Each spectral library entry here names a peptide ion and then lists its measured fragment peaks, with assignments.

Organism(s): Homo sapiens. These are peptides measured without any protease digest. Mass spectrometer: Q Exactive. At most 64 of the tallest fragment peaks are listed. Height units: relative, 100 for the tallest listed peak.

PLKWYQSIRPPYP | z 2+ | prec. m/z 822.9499
	115.09 <4>
	116.07 <10> y1
	120.08 <43>
	126.06 <5>
	129.10 <53>
	130.07 <4>
	132.08 <5>
	136.08 <21> immonium Y
	156.08 <4>
	159.09 <19> immonium W
	170.06 <3>
	171.08 <3>
	173.09 <3>
	183.15 <28> a2
	185.17 <4>
	197.13 <4>
	199.11 <5>
	211.14 <15> b2
	217.08 <6>
	223.11 <3>
	227.10 <8>
	233.13 <4>
	242.19 <7> internal-LK
	245.10 <3>
	263.10 <9>
	281.08 <3>
	285.12 <3>
	309.16 <4>
	318.15 <5>
	320.13 <6>
	339.24 <12> b3
	356.15 <5>
	358.18 <5> y3-18
	456.26 <6>
	473.24 <29> y4
	507.31 <4> b4-18
	525.32 <13> b4
	527.26 <3>
	612.30 <4>
	623.31 <5>
	629.34 <11> y5
	630.35 <3>
	690.35 <4>
	714.39 <4>
	717.88 <4> y11(2+)
	742.42 <5> y6
	751.41 <3>
	789.42 <5>
	826.33 <6>
	829.45 <22> y7
	831.41 <4>
	834.43 <5>
	846.44 <5>
	895.41 <4>
	937.36 <4>
	940.47 <7>
	955.36 <5>
	957.52 <28> y8
	958.50 <10>
	1120.58 <100> y9
	1172.64 <5> b9
	1217.46 <11>
	1306.66 <99> y10
	1434.75 <14> y11
Confidence: confident, 99%

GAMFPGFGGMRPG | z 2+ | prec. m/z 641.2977
	97.81 <2>
	104.05 <24> immonium M
	110.07 <7>
	118.54 <1>
	120.08 <24> immonium F
	121.12 <2>
	126.06 <2>
	127.09 <2>
	129.10 <2>
	136.08 <10>
	155.08 <7> y2-18
	166.09 <2>
	173.09 <3> y2
	183.15 <3>
	197.13 <2>
	209.09 <2>
	211.14 <2>
	215.08 <9>
	217.13 <2>
	231.10 <2>
	235.12 <2>
	260.11 <12> b3
	284.45 <2>
	305.78 <2>
	318.15 <2>
	499.22 <3>
	574.28 <9> y6
	703.33 <3>
	721.34 <5> y7
	778.36 <21> y8
	875.42 <100> y9
	1168.28 <4>
	1189.60 <4>
Confidence: confident, 99%